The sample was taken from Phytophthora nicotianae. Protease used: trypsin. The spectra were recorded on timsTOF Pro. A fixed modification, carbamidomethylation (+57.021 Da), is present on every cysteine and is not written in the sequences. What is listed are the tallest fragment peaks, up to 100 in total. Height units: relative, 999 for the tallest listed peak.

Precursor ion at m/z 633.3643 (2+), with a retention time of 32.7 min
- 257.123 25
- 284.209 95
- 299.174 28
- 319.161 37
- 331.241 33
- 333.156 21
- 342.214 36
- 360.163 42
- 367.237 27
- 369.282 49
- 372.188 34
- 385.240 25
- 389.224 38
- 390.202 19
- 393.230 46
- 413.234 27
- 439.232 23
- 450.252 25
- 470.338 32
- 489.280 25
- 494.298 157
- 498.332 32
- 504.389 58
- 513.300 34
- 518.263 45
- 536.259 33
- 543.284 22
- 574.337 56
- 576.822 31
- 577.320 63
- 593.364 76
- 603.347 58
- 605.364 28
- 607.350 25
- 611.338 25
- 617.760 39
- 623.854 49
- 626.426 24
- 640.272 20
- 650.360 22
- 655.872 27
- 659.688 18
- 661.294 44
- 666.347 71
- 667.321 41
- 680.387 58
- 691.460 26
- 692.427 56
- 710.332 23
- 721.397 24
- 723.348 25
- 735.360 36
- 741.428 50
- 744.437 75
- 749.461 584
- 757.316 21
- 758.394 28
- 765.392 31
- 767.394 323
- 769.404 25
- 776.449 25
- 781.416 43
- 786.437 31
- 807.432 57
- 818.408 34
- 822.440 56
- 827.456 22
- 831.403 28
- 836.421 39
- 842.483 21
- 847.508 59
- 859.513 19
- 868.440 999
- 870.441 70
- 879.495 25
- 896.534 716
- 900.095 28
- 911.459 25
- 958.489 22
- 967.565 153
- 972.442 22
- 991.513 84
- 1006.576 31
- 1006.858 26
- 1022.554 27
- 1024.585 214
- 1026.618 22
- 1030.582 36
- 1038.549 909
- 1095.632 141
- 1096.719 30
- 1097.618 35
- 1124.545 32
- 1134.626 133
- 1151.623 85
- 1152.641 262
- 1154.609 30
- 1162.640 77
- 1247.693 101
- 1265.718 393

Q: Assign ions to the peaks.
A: 494.298 y4, 593.364 y5 +V, 692.427 y6 +V, 749.461 y7 +G, 896.534 y8 +F, 967.565 y9 +A, 1024.585 y10 +G, 1095.632 y11 +A, 1152.641 y12 +G, 576.822 y12^2+, 299.174 b4, 879.495 y8-NH3, 1030.582 b11-H2O, 257.123 int GAGA, 333.156 int GAFG

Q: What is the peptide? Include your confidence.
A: LGAGAFGVVYLAK
Confidence: 99%
Looks chimeric with: LLGITTYLADGK/2 at m/z 632.87, with 319.161 y3, 390.202 y4, 498.332 b5, 666.347 y6, 767.394 y7, 868.440 y8, 1038.549 y10